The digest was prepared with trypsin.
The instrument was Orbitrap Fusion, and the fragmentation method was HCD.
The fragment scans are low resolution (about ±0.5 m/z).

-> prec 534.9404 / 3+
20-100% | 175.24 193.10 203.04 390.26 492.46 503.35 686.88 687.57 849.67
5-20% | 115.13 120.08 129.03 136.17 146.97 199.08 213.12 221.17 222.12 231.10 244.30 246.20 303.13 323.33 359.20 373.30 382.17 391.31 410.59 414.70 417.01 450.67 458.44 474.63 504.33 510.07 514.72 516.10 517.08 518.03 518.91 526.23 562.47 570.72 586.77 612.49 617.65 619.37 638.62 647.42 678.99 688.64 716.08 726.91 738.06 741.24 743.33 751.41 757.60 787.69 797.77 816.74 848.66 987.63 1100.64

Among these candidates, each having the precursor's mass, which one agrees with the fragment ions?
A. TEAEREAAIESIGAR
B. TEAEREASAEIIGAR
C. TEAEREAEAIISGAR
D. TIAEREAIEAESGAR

C, i.e. TEAEREAEAIISGAR.

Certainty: 99%
Assignments: y1 at 175.24 | y2 at 246.20 | y3 at 303.13 | y4 at 390.26 | y5 at 503.35 | y7 at 687.57 | y8 at 816.74 | y11++ at 586.77 | y13++ at 686.88 | y14++ at 751.41 | b2 at 231.10 | b9 at 987.63 | b10 at 1100.64 | y4-NH3 at 373.30 | b2-H2O at 213.12 | y4 M+1 at 391.31 | y5 M+1 at 504.33 | y7 M+1 at 688.64